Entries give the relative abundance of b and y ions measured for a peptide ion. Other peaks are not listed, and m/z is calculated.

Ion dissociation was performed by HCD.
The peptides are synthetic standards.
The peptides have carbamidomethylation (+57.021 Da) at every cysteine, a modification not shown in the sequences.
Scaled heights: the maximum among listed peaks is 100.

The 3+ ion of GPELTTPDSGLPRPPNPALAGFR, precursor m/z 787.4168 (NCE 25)
155.081 7 b2
175.119 1 y1
284.124 28 b3
397.208 13 b4
423.235 1 y8²⁺
498.256 10 b5
520.288 1 y10²⁺
599.304 12 b6
646.865 9 y12²⁺
661.341 1 b13²⁺
703.407 1 y13²⁺
731.420 1 y7
731.917 4 y14²⁺
775.434 24 y15²⁺
811.383 1 b8
832.947 3 y16²⁺
881.473 100 y17²⁺
898.415 1 b9
931.997 42 y18²⁺
982.521 48 y19²⁺
1039.063 13 y20²⁺
1039.568 17 y10
1068.521 1 b11
1103.584 5 y21²⁺

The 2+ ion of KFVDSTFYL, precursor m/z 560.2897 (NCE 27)
132.102 32 y1
276.171 3 b2
295.165 44 y2
375.239 3 b3
577.298 2 b5
678.346 13 b6
825.414 100 b7
988.477 46 b8

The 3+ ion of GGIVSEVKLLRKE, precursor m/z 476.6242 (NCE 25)
115.050 2 b2
148.060 3 y1
228.134 17 b3
276.155 1 y2
327.203 4 b4
393.763 2 y6²⁺
414.235 1 b5
432.257 1 y3
443.298 5 y7²⁺
498.808 2 b10²⁺
507.819 8 y8²⁺
545.341 2 y4
551.335 73 y9²⁺
600.869 100 y10²⁺
640.906 1 b12²⁺
657.411 11 y11²⁺
658.425 4 y5
685.922 1 y12²⁺
786.520 2 y6
885.588 1 y7

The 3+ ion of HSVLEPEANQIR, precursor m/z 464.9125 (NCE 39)
175.119 100 y1
225.098 55 b2
288.203 10 y2
324.167 37 b3
414.222 5 y7²⁺
416.262 9 y3
437.251 38 b4
530.305 25 y4
535.285 5 y9²⁺
566.293 41 b5
601.342 60 y5
730.384 36 y6
827.437 19 y7

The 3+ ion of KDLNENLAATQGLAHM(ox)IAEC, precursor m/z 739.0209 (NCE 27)
179.048 100 y1
244.129 2 b2
308.091 25 y2
357.213 2 b3
357.674 2 b6²⁺
379.128 16 y3
414.217 5 b7²⁺
449.735 5 b8²⁺
471.256 2 b4
485.254 4 b9²⁺
509.228 1 y9²⁺
535.777 5 b10²⁺
573.258 1 y10²⁺
599.807 2 b11²⁺
600.299 3 b5
623.781 1 y11²⁺
628.318 6 b12²⁺
684.859 1 b13²⁺
714.342 6 b6
720.378 1 b14²⁺
776.307 3 y6
788.908 8 b15²⁺
827.426 11 b7
847.344 5 y7
862.425 27 b16²⁺
898.463 12 b8
918.967 40 b17²⁺
954.486 53 b18²⁺
960.428 2 y8
969.500 14 b9
1017.449 10 y9
1019.007 46 b19²⁺
1070.548 4 b10
1145.508 1 y10
1198.606 2 b11
1246.555 2 y11
1255.628 2 b12
1368.712 1 b13
1439.749 2 b14

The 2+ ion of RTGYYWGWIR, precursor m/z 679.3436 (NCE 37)
175.119 100 y1
288.203 10 y2
474.282 7 y3
531.304 9 y4
641.304 14 b5
717.383 11 y5
827.383 11 b6
880.446 11 y6
884.405 46 b7
1070.484 28 b8
1100.531 24 y8
1183.568 12 b9
1201.579 29 y9